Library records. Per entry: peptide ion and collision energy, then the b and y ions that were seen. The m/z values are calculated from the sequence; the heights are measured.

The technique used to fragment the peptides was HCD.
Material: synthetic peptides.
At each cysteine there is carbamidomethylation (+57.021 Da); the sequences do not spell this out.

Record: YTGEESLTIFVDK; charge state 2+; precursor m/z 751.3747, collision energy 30
- 1237.631 | 999 <y11>
- 508.277 | 593 <y4>
- 922.524 | 563 <y8>
- 265.118 | 539 <b2>
- 1051.567 | 517 <y9>
- 722.408 | 466 <y6>
- 262.140 | 314 <y2>
- 835.492 | 217 <y7>
- 361.208 | 202 <y3>
- 621.361 | 192 <y5>
- 1338.679 | 179 <y12>
- 1180.610 | 143 <y10>
- 147.113 | 107 <y1>
- 451.182 | 99 <b4>
- 322.140 | 44 <b3>
- 669.843 | 41 <y12^2+>
- 580.225 | 25 <b5>
- 526.287 | 21 <y9^2+>
- 994.473 | 14 <b9>

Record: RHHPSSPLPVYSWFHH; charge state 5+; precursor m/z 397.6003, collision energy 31
- 351.675 | 999 <b6^2+>
- 431.226 | 833 <b3>
- 156.077 | 381 <y1>
- 876.379 | 254 <y6>
- 308.159 | 248 <b5^2+>
- 294.167 | 187 <b2>
- 713.315 | 160 <y5>
- 293.136 | 154 <y2>
- 440.204 | 121 <y3>
- 456.744 | 97 <b8^2+>
- 975.447 | 75 <y7>
- 400.202 | 72 <b7^2+>
- 626.283 | 66 <y4>
- 216.117 | 62 <b3^2+>
- 264.643 | 54 <b4^2+>
- 702.343 | 54 <b6>
- 358.171 | 51 <y8^3+>
- 536.754 | 44 <y8^2+>
- 685.338 | 42 <y11^2+>
- 438.693 | 26 <y6^2+>
- 615.311 | 12 <b5>
- 313.645 | 7 <y4^2+>
- 220.606 | 7 <y3^2+>
- 528.279 | 6 <b4>

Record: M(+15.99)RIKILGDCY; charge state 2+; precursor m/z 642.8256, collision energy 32
- 342.112 | 999 <y2>
- 771.491 | 395 <b6>
- 658.407 | 377 <b5>
- 472.273 | 340 <b8^2+>
- 545.323 | 268 <b4>
- 943.539 | 260 <b8>
- 627.244 | 217 <y5>
- 182.081 | 204 <y1>
- 552.289 | 190 <b9^2+>
- 828.512 | 164 <b7>
- 417.228 | 102 <b3>
- 514.160 | 88 <y4>
- 304.144 | 83 <b2>
- 414.760 | 69 <b7^2+>
- 457.139 | 66 <y3>
- 740.328 | 63 <y6>
- 329.707 | 54 <b5^2+>
- 868.423 | 47 <y7>
- 981.507 | 43 <y8>
- 386.249 | 42 <b6^2+>
- 1103.570 | 22 <b9>

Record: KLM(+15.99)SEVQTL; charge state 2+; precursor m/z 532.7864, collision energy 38
- 132.102 | 999 <y1>
- 233.150 | 706 <y2>
- 605.296 | 639 <b5>
- 704.365 | 473 <b6>
- 832.423 | 173 <b7>
- 476.254 | 150 <b4>
- 389.222 | 115 <b3>

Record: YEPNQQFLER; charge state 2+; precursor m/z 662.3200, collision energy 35
- 1031.527 | 999 <y8>
- 934.474 | 587 <y7>
- 516.267 | 430 <y8^2+>
- 820.431 | 377 <y6>
- 564.314 | 327 <y4>
- 692.373 | 251 <y5>
- 175.119 | 217 <y1>
- 417.246 | 177 <y3>
- 293.113 | 144 <b2>
- 304.162 | 140 <y2>
- 467.741 | 18 <y7^2+>
- 1160.569 | 15 <y9>

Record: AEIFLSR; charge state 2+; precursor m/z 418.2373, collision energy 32
- 522.303 | 999 <y4>
- 635.388 | 832 <y5>
- 201.087 | 559 <b2>
- 375.235 | 368 <y3>
- 175.119 | 216 <y1>
- 262.151 | 127 <y2>
- 314.171 | 65 <b3>
- 764.430 | 61 <y6>
- 261.655 | 40 <y4^2+>
- 318.197 | 28 <y5^2+>

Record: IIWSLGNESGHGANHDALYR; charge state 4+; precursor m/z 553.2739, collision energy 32
- 799.359 | 999 <y15^2+>
- 227.175 | 538 <b2>
- 855.901 | 505 <y16^2+>
- 899.417 | 488 <y17^2+>
- 175.119 | 409 <y1>
- 649.305 | 346 <y12^2+>
- 533.242 | 343 <y15^3+>
- 522.303 | 335 <y4>
- 637.330 | 270 <y5>
- 577.279 | 256 <y10^2+>
- 570.936 | 220 <y16^3+>
- 599.947 | 191 <y17^3+>
- 713.827 | 175 <y13^2+>
- 605.789 | 156 <y11^2+>
- 774.389 | 150 <y6>
- 661.973 | 150 <y18^3+>
- 1016.491 | 143 <y9>
- 508.749 | 141 <y9^2+>
- 770.848 | 128 <y14^2+>
- 433.206 | 105 <y12^3+>
- 338.182 | 97 <y2>
- 959.469 | 96 <y8>
- 413.255 | 57 <b3>
- 387.698 | 54 <y6^2+>
- 500.287 | 50 <b4>